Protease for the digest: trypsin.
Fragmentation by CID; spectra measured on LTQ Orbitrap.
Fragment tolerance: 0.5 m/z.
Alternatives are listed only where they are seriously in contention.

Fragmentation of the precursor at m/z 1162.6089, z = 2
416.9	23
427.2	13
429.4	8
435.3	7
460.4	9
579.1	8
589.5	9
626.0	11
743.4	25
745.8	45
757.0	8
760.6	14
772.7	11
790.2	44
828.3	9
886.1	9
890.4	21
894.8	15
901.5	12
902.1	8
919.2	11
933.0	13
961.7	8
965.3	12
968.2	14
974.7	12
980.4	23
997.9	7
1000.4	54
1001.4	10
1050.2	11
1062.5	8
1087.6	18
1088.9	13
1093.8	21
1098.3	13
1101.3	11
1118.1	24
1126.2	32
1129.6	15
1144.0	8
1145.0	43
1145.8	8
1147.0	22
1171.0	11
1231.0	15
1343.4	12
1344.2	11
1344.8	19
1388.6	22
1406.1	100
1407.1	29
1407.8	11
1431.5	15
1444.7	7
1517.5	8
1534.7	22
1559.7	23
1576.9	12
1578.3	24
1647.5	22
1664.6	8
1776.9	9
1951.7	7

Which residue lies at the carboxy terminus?
K = lysine.

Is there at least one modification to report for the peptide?
The answer is yes: acetylation on the N-terminus.

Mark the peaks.
y8+ (980.4); y9+ (1093.8); y13+ (1534.7); y15+ (1776.9); y18++ (1062.5); b4+ (435.3); b7+ (790.2); b12+ (1344.8); b13+ (1431.5); b17+ (1951.7); y12-H2O+ (1388.6); y13-NH3+ (1517.5); b4-H2O+ (416.9); b8-NH3+ (901.5); a8+ (890.4)

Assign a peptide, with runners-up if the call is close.
1. [Acetyl]-SASFLEIQPSELSFPFELLK (0.99)

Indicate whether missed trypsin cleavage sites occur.
None present.